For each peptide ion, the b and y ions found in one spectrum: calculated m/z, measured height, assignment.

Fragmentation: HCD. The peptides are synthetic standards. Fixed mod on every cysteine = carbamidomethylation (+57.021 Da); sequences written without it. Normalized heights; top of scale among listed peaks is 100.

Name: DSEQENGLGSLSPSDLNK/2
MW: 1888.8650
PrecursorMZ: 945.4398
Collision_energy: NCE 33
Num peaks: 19
147.113 7 y1
203.066 6 b2
261.156 20 y2
332.109 7 b3
374.240 13 y3
460.167 8 b4
489.267 10 y4
576.299 6 y5
589.210 11 b5
673.352 100 y6
703.253 2 b6
760.274 5 b7
760.384 53 y7
960.500 18 y9
1017.521 64 y10
1130.605 9 y11
1187.627 20 y12
1301.670 14 y13
1430.712 7 y14

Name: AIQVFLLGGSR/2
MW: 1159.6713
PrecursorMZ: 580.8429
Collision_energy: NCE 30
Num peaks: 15
175.119 3 y1
185.128 23 b2
262.151 2 y2
313.187 62 b3
319.172 8 y3
376.194 54 y4
412.255 14 b4
488.782 3 y9²⁺
489.278 43 y5
559.324 7 b5
602.362 40 y6
672.408 5 b6
749.430 100 y7
848.499 68 y8
976.557 37 y9

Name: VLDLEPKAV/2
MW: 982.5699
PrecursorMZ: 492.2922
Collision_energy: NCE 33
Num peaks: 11
118.086 2 y1
189.123 3 y2
213.160 24 b2
317.218 8 y3
328.187 19 b3
414.271 100 y4
543.314 7 y5
656.398 11 y6
771.425 42 y7
866.498 2 b8
884.509 13 y8

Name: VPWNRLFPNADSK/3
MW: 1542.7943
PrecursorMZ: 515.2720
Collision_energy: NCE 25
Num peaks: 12
147.113 2 y1
197.128 11 b2
234.145 48 y2
316.156 11 y6²⁺
457.256 11 b7²⁺
581.304 9 y10²⁺
631.305 30 y6
655.836 26 b11²⁺
674.344 72 y11²⁺
722.870 100 y12²⁺
766.436 4 b6
913.504 9 b7

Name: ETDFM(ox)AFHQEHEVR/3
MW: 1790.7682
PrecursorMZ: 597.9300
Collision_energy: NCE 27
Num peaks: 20
175.119 6 y1
231.098 9 b2
270.648 5 y4²⁺
274.187 16 y2
335.169 1 y5²⁺
346.124 3 b3
399.199 5 y6²⁺
403.230 6 y3
467.728 42 y7²⁺
540.289 11 y4
541.262 38 y8²⁺
576.781 100 y9²⁺
650.299 66 y10²⁺
669.331 6 y5
723.833 28 y11²⁺
781.346 46 y12²⁺
797.390 8 y6
831.870 8 y13²⁺
934.449 4 y7
1081.517 1 y8

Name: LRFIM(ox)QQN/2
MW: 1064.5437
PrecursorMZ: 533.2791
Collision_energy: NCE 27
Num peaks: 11
133.061 48 y1
261.119 18 y2
270.192 36 b2
339.194 26 b5²⁺
403.223 29 b6²⁺
417.261 31 b3
530.345 80 b4
677.380 100 b5
796.366 26 y6
805.439 79 b6
933.497 62 b7

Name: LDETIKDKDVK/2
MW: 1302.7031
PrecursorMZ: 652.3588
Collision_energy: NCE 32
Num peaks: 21
147.113 44 y1
229.118 31 b2
246.181 100 y2
358.161 13 b3
361.208 8 y3
459.209 21 b4
473.782 6 y8²⁺
489.303 17 y4
538.303 26 y9²⁺
572.293 5 b5
595.817 26 y10²⁺
604.330 19 y5
732.425 33 y6
815.415 13 b7
845.509 16 y7
943.509 4 b8
946.557 14 y8
1058.536 49 b9
1075.599 9 y9
1157.605 14 b10
1190.626 6 y10

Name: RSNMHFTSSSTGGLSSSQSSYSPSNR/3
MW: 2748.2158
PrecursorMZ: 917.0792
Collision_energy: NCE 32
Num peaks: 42
175.119 20 y1
313.645 26 b5²⁺
358.183 6 b3
376.194 4 y3
387.179 22 b6²⁺
437.703 17 b7²⁺
473.247 82 y4
481.219 9 b8²⁺
489.224 31 b4
524.735 11 b9²⁺
560.279 65 y5
568.251 10 b10²⁺
618.775 6 b11²⁺
626.283 58 b5
647.286 14 b12²⁺
675.796 100 b13²⁺
723.342 41 y6
732.338 23 b14²⁺
773.351 42 b6
775.854 17 b15²⁺
810.374 68 y7
819.370 6 b16²⁺
874.399 16 b7
897.406 82 y8
926.916 5 b18²⁺
961.431 14 b8
1025.465 37 y9
1048.463 11 b9
1095.479 6 b21²⁺
1112.497 50 y10
1135.495 9 b10
1199.529 47 y11
1236.543 8 b11
1286.561 83 y12
1293.564 13 b12
1350.586 20 b13
1399.645 10 y13
1456.666 10 y14
1463.670 9 b14
1513.688 18 y15
1614.735 8 y16
1875.832 4 y19

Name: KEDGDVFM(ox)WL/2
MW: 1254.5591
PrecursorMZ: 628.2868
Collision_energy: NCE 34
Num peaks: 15
132.102 53 y1
258.145 10 b2
318.181 74 y2
373.172 10 b3
396.182 12 b7²⁺
430.193 2 b4
465.217 18 y3
469.700 15 b8²⁺
545.220 30 b5
562.740 4 b9²⁺
612.285 3 y4
644.289 74 b6
791.357 100 b7
938.392 78 b8
1124.472 13 b9

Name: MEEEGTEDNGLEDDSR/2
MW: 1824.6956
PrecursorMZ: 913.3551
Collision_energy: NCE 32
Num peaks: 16
175.119 12 y1
261.090 87 b2
262.151 96 y2
377.178 37 y3
390.133 54 b3
492.205 30 y4
621.247 29 y5
734.332 21 y6
791.353 53 y7
905.396 61 y8
1020.423 51 y9
1149.465 54 y10
1250.513 30 y11
1307.535 100 y12
1436.577 34 y13
1565.620 24 y14

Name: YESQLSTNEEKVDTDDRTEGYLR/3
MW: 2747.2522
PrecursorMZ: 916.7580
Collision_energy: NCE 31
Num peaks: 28
175.119 13 y1
293.113 39 b2
380.145 7 b3
447.743 8 y7²⁺
505.257 23 y8²⁺
508.204 7 b4
508.288 10 y4
562.770 2 y9²⁺
613.294 23 y10²⁺
621.288 7 b5
670.807 8 y11²⁺
708.320 2 b6
720.342 7 y12²⁺
738.378 3 y6
784.389 16 y13²⁺
848.910 12 y14²⁺
894.479 9 y7
913.432 9 y15²⁺
970.453 18 y16²⁺
1009.506 9 y8
1020.977 33 y17²⁺
1056.472 18 b18²⁺
1064.493 100 y18²⁺
1121.035 48 y19²⁺
1185.064 5 y20²⁺
1225.581 6 y10
1228.580 27 y21²⁺
1523.686 3 b13

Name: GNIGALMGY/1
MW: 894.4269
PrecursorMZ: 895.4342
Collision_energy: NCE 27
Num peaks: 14
172.072 6 b2
182.081 4 y1
239.103 10 y2
285.156 8 b3
342.177 8 b4
370.143 29 y3
413.214 60 b5
483.227 33 y4
526.298 100 b6
554.264 8 y5
611.286 19 y6
657.339 73 b7
714.360 29 b8
724.370 23 y7

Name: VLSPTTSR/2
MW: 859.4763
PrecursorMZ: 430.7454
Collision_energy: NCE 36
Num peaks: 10
175.119 11 y1
213.160 32 b2
262.151 5 y2
281.153 25 y5²⁺
300.192 3 b3
363.199 15 y3
464.246 32 y4
561.299 55 y5
648.331 100 y6
761.415 16 y7

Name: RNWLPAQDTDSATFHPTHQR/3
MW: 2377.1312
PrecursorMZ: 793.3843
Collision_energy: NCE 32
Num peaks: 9
388.202 9 y6²⁺
570.315 36 b4
591.294 18 y10²⁺
638.337 100 y5
775.396 36 y6
870.908 9 b15²⁺
922.464 9 y7
1023.512 9 y8
1197.565 9 b10